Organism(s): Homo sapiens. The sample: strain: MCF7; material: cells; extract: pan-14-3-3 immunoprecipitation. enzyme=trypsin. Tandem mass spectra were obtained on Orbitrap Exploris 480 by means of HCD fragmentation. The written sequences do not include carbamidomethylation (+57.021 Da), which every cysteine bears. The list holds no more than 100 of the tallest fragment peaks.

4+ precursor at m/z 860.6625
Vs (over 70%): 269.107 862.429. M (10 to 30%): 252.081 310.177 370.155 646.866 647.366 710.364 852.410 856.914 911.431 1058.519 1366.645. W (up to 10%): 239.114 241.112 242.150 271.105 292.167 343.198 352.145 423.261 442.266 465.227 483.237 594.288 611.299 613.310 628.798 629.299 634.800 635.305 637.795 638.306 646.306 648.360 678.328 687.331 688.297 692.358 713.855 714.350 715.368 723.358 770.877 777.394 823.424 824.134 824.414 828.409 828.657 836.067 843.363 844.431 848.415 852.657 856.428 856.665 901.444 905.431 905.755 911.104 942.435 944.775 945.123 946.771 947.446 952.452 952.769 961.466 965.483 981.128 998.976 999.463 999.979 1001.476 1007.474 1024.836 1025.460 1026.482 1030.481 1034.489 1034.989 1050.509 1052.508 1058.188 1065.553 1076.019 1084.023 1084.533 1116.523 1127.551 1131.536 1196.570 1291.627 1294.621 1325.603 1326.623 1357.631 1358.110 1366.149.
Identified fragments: 310.177 is y2 +YK, 423.261 is y3 +I, 901.444 is y7, 1030.481 is y8 +E, 1131.536 is y9 +T, 634.800 is y10++ +H, 1325.603 is y11 +G, 942.435 is y16++, 998.976 is y17++ +L, 1034.489 is y18++ +A, 1084.023 is y19++ +V, 1127.551 is y20++ +S, 269.107 is b2 +MH, 370.155 is b3 +T, 483.237 is b4 +L, 611.299 is b5 +Q, 710.364 is b6 +V, 823.424 is b7 +P[Oxidation], 952.452 is b8 +E, 292.167 is y2-H2O, 352.145 is b3-H2O, 465.227 is b4-H2O, 692.358 is b6-H2O, 1196.570 is b22-H2O++, 241.112 is a2, 343.198 is internal TLQ, 442.266 is internal TLQV, 635.305 is y10++ iso1, 1034.989 is y18++ iso1, 1084.533 is y19++ iso1
Rank 1: MHTLQVP[Oxidation]EN[Ammonia-loss]HSVALNQTTNGHTESNNYIYK
Probability: 40%
Observed mass: 3438.621 Da